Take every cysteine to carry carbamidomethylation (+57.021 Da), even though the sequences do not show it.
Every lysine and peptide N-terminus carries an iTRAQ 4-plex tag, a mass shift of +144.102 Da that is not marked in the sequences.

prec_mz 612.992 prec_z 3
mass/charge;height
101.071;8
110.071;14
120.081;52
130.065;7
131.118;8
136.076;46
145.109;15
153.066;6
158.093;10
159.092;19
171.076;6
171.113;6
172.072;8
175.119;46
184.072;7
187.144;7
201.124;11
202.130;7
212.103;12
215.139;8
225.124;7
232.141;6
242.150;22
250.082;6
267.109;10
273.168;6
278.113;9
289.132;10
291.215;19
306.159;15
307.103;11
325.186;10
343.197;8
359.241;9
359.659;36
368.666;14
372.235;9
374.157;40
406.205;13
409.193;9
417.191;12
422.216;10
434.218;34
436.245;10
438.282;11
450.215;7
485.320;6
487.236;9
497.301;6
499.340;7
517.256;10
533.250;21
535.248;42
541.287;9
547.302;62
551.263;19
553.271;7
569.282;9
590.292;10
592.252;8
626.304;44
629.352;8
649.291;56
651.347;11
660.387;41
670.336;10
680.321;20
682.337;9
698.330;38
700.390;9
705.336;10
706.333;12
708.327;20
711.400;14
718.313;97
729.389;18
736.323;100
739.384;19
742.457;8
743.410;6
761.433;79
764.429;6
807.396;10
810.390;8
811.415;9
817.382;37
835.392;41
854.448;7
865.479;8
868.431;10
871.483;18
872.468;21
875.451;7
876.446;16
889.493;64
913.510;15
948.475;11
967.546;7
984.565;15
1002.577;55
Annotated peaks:
| m/z | ion |
|---|---|
| 101.071 | immonium Q |
| 145.109 | whole tag |
| 158.093 | y1-NH3 |
| 175.119 | y1 |
| 187.144 | int. TL-CO |
| 215.139 | int. TL |
| 232.141 | b1 |
| 242.150 | int. LQ |
| 289.132 | y2-NH3 |
| 306.159 | y2 |
| 325.186 | int. LQT-H2O |
| 343.197 | int. LQT |
| 406.205 | b3 |
| 417.191 | y3-NH3 |
| 434.218 | y3 |
| 436.245 | y7-H2O²⁺ |
| 535.248 | b4 |
| 547.302 | y4 |
| 649.291 | b5 |
| 660.387 | y5 |
| 708.327 | a6 |
| 718.313 | b6-H2O |
| 736.323 | b6 |
| 761.433 | y6 |
| 807.396 | a7 |
| 817.382 | b7-H2O |
| 835.392 | b7 |
| 871.483 | y7-H2O |
| 872.468 | y7-NH3 |
| 889.493 | y7 |
| 948.475 | b8 |
| 984.565 | y8-H2O |
| 1002.577 | y8 |
Proposed peptide: SSSENSVLQTLLQMR
Probability correct: 0.99
Chemical formula: C73[13C]3H133N22[15N]O27S
Calculated mass: 1835.9533 Da
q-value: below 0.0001
Protein's organism: Mus musculus
Precursor neutral mass: 1835.954 Da
Stretches of unproven order: none

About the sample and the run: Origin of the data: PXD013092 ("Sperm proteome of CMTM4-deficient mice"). The sample was sourced from Mus musculus. The sample: material: sperm; itraq mix: Cmtm4 knockout and wild type. Digest: trypsin. Instrument used: Q Exactive.